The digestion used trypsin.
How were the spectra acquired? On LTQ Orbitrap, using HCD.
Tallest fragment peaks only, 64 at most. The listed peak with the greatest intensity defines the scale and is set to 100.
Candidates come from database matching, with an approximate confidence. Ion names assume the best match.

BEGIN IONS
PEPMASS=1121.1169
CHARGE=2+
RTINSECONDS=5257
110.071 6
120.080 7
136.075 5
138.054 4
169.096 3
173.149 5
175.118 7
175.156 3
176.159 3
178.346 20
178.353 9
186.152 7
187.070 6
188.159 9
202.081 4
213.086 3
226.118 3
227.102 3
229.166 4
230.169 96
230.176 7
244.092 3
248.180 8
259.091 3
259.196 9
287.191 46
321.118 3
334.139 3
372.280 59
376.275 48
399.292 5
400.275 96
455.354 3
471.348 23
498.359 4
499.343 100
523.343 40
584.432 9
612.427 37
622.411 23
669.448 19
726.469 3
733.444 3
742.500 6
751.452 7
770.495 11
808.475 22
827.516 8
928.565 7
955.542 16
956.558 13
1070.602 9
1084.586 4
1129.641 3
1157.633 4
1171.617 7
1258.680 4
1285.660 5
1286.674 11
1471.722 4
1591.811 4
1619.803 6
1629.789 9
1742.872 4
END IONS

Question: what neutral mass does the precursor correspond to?
2240.219 Da, from (m/z − 1.00728) × 2.

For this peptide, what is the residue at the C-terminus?
Lysine, symbol K.

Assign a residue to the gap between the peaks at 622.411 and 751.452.
The step is 129.041; glutamate (E) has residue mass 129.043 and matches it.

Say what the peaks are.
120.08 = imm(F); 187.07 = internal-GE; 202.08 = internal-NS; 230.17 = intact tag; 244.09 = internal-EN; 259.20 = a1; 287.19 = b1; 334.14 = internal-EFG; 372.28 = a2; 376.28 = y1; 400.28 = b2; 471.35 = a3; 499.34 = b3; 523.34 = y2; 584.43 = a4; 612.43 = b4; 622.41 = y3; 669.45 = b5; 733.44 = y4-H2O; 742.50 = a6; 751.45 = y4; 770.50 = b6; 808.48 = y5; 827.52 = b7; 928.57 = a8; 955.54 = y6; 956.56 = b8; 1070.60 = b9; 1084.59 = y7; 1129.64 = a10; 1157.63 = b10; 1171.62 = y8; 1258.68 = a11; 1285.66 = y9; 1286.67 = b11; 1471.72 = y11; 1591.81 = a14; 1619.80 = b14; 1629.79 = y13; 1742.87 = y14

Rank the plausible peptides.
1. (tmt)-GIVIGTGENSEFGEVFK(tmt), 0.90

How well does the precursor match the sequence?
Calculation gives m/z 1121.1120, hence an error of +4.4 ppm.

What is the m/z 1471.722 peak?
The peak at m/z 1471.722 is assigned to y11, which represents the last 11 residues (GENSEFGEVFK), charge 1+.

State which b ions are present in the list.
b1, b2, b3, b4, b5, b6, b7, b8, b9, b10, b11 and b14.

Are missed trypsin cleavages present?
No missed cleavages.